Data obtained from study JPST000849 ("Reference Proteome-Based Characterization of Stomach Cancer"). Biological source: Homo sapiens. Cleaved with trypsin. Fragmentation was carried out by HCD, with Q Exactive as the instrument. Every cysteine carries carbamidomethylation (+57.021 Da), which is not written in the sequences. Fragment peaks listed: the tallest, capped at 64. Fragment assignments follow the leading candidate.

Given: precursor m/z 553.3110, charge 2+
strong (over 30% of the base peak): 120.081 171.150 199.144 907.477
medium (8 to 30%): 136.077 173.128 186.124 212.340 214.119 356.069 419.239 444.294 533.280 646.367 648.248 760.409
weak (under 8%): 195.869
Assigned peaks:
419.239,y3 +TYK[Label:13C(6)15N(2)]
533.280,y4 +N
646.367,y5 +L
760.409,y6 +N
907.477,y7 +F
199.144,b2 +VV
171.150,a2
120.081,imm(F)
136.077,imm(Y)
Candidate: VVFNLNTYK[Label:13C(6)15N(2)] 99%
Modified residues: a heavy SILAC label on K9
Monoisotopic mass: 1104.6059 Da
Share of listed intensity explained: 81%
Bonds covered: 5 of 8
Protein match: Integrin alpha-2 (ITGA2, P17301)
Protein positions: 222-230
Measured neutral mass: 1104.607 Da